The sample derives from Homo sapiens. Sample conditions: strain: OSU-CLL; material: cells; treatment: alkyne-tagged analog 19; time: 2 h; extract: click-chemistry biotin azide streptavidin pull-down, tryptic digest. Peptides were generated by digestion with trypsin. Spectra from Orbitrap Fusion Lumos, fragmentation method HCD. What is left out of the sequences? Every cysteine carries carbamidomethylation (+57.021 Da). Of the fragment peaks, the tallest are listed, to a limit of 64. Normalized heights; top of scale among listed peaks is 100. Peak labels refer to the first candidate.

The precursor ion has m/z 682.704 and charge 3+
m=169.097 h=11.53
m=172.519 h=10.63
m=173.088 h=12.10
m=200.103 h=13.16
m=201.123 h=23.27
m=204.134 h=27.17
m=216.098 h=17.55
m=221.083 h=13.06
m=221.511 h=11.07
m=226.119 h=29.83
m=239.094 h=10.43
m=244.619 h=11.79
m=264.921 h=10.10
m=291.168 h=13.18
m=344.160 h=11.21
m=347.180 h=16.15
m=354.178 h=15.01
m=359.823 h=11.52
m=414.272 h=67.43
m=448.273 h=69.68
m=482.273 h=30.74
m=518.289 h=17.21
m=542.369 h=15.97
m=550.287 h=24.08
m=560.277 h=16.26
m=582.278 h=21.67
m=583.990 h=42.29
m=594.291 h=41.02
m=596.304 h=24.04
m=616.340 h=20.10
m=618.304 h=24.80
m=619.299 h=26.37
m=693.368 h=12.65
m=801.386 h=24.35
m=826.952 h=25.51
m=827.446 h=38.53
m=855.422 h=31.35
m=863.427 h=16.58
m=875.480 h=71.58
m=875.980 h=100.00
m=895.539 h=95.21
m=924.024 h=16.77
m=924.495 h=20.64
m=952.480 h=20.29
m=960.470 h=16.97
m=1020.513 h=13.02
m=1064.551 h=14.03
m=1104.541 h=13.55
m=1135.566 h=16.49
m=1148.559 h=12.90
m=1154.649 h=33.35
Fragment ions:
y2 +GK	204.134
y4 +PI	414.272
y5 +K	542.369
y8 +PQQ	895.539
y8++	448.273
y11 +STA	1154.649
y17++	826.952
y18++ +P	875.480
y19+++ +P	616.340
b3 +AGA	200.103
internal GSA	216.098
internal GAP	226.119
internal PQQ	354.178
internal PQQK	482.273
y17++ 13C	827.446
y18++ 13C	875.980
Hits: {"AGAPPPSGSAVSTAPQQKPIGK": "90%"}
PTMs: none
Elemental formula: C89H148N26O29
Intensity explained: 51%
Bonds covered: 8 of 21
From protein: SRSF protein kinase 2 (SRPK2, P78362)
Position in protein: 242-263
Protein's organism: Homo sapiens
Order not fixed by the main ion series: A1-A3, P6-V11, S12-A14, P15-Q17, P19-I20, G21-K22